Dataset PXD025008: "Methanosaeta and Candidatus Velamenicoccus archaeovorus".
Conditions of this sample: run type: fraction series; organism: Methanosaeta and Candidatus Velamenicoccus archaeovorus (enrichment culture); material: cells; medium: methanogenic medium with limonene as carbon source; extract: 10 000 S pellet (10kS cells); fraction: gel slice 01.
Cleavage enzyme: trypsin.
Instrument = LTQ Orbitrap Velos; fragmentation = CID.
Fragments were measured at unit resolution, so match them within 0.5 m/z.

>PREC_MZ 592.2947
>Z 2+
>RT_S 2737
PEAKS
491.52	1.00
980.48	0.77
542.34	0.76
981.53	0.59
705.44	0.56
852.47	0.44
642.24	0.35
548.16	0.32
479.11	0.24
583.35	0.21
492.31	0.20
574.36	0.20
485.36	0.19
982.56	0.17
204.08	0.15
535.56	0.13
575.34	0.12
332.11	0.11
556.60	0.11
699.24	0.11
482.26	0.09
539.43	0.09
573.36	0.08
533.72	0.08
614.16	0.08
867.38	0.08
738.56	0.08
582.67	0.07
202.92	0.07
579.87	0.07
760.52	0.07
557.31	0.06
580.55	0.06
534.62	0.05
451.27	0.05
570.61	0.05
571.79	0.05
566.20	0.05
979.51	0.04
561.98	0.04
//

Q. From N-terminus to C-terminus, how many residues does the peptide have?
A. The peptide has 11 residues.

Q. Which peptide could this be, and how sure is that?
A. AMEFYGPAIGK (prob. 0.99)

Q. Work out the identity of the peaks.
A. 204.08: y_2, 332.11: b_3, 451.27: a_4, 479.11: b_4, 482.26: y_9-H2O++, 485.36: y_5, 491.52: y_9++, 542.34: y_6, 583.35: precursor-H2O++, 642.24: b_5, 699.24: b_6, 705.44: y_7, 852.47: y_8, 867.38: b_8, 980.48: b_9, 981.53: y_9, 982.56: y_9 M+1

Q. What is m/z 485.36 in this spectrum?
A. That's y_5 at m/z 485.36, in other words the last 5 residues (PAIGK), charge 1+.

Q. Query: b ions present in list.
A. b3, b4, b5, b6, b8 and b9.